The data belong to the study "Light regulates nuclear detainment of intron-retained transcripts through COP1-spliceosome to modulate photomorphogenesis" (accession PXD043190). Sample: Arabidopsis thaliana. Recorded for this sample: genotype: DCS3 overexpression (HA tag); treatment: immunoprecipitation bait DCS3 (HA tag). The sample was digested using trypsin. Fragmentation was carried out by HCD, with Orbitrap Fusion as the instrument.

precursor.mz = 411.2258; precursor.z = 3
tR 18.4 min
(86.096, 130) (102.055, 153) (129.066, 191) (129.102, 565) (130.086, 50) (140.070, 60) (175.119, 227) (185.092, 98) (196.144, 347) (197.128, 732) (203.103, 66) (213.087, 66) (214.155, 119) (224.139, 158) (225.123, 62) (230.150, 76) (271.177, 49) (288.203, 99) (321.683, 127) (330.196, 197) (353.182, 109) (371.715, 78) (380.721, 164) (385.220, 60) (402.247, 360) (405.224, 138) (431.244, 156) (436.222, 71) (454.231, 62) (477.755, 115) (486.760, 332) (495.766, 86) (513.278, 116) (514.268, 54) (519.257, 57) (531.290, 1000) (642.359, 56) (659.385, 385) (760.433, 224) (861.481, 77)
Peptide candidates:
#1 QIETTKENIR | confident
Modified residues: none | Cleavages seen: 8 of 9 | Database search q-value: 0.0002 | Neutral mass: 1230.656 Da
Assignments: 175.119 y1, 288.203 y2, 402.247 y3, 531.290 y4, 659.385 y5, 330.196 y5++, 760.433 y6, 380.721 y6++, 861.481 y7, 431.244 y7++, 495.766 y8++, 271.177 y2-NH3, 385.220 y3-NH3, 513.278 y4-H2O, 514.268 y4-NH3, 642.359 y5-NH3, 321.683 y5-NH3++, 371.715 y6-H2O++, 486.760 y8-H2O++, 224.139 b2-H2O, 225.123 b2-NH3, 353.182 b3-H2O, 454.231 b4-H2O, 214.155 a2, 405.224 prec-H2O+++, 185.092 internal-TT-H2O, 203.103 internal-TT, 230.150 internal-TK, 86.096 imm(L/I), 102.055 imm(E)